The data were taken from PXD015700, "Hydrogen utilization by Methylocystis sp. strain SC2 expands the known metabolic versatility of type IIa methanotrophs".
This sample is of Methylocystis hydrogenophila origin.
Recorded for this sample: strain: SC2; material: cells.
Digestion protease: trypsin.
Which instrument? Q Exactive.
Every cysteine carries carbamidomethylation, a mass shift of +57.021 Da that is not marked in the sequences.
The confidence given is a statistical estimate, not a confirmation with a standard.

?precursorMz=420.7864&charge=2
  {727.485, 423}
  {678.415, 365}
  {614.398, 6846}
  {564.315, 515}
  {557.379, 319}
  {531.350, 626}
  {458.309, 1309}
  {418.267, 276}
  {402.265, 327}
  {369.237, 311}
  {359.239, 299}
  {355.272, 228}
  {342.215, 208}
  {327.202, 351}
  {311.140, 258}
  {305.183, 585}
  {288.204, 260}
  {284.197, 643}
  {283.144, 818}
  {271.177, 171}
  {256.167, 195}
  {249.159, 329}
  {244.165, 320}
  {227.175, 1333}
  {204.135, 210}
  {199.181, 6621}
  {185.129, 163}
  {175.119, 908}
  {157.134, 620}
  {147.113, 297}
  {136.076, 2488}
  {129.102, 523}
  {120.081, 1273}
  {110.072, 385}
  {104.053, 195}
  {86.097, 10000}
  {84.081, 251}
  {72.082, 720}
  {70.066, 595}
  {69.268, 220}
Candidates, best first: {"LIGVVAIR": "99%"}
Modified residues: none
Molecular formula: C39H73N11O9
Theoretical neutral mass: 839.5593 Da
Error: -1.2 ppm
Matched intensity: 73%
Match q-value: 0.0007
Peaks accounted for:
72.08 imm(V)
86.10 imm(L/I)
157.13 internal-AI-CO
175.12 y1
185.13 internal-AI
199.18 a2
227.18 b2
256.17 internal-GVV
271.18 y2-NH3
284.20 b3
288.20 y2
327.20 internal-GVVA
342.22 y3-NH3
359.24 y3
458.31 y4
557.38 y5
614.40 y6
727.49 y7
Another precursor seems to contribute: YFLLTGK (2+), giving y1 147.11, y2 204.14, y3 305.18, b2 311.14, y4 418.27, y5 531.35, y6 678.42